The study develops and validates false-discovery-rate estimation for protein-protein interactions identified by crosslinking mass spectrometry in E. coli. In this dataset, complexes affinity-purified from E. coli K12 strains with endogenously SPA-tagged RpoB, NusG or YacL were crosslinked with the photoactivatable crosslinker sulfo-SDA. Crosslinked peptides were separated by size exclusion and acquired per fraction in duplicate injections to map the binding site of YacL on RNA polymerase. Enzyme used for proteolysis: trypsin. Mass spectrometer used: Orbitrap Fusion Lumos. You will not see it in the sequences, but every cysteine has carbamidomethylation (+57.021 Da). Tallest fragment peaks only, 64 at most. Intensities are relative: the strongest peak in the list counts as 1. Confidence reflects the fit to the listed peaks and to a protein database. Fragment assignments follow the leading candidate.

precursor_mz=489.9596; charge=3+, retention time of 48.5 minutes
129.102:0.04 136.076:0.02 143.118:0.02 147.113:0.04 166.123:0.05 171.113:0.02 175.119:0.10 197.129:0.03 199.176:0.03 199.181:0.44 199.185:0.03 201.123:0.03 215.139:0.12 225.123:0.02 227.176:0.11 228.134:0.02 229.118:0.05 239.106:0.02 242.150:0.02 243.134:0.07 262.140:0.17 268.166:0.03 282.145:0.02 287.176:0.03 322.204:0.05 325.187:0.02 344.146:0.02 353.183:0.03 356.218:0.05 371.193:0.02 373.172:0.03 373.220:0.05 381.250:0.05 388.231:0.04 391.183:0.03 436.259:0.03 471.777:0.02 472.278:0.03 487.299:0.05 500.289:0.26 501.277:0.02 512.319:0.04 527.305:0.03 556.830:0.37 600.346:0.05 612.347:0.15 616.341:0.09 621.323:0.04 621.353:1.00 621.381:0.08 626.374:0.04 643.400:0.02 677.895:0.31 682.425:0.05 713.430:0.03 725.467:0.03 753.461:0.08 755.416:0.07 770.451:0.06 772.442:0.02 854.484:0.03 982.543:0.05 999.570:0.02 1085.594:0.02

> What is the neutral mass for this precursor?
1466.857 Da, which is the difference m/z − 1.00728 multiplied by 3.

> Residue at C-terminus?
That is arginine (R).

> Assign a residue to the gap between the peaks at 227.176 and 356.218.
The gap is 129.042, which matches glutamate (E), residue mass 129.043.

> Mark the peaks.
175.119 y1+ +R, 643.400 y5+, 322.204 y5++, 772.442 y6+ +E, 436.259 y7++ +V, 471.777 y8++ +A, 999.570 y9+ +G, 500.289 y9++, 556.830 y10++ +I, 621.353 y11++ +E, 677.895 y12++ +I, 227.176 b2+ +II, 356.218 b3+ +E, 527.305 y4-NH3+, 626.374 y5-NH3+, 755.416 y6-NH3+, 854.484 y7-NH3+, 982.543 y9-NH3+, 612.347 y11-H2O++, 199.181 a2+, 143.118 internal IG-CO, 171.113 internal IG, 201.123 internal VE-CO, 215.139 internal IE-CO, 225.123 internal IE-H2O, 228.134 internal GAV, 229.118 internal VE, 242.150 internal IGA, 243.134 internal IE, 371.193 internal EIGA

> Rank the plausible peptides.
IIEIGAVEVVNRR, probability 99%

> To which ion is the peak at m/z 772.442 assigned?
The ion observed at m/z 772.442 is y6+. It represents the last 6 residues (EVVNRR), charge 1+.

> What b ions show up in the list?
b2 and b3.

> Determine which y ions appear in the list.
y1, y5, y6, y7, y8, y9, y10, y11 and y12.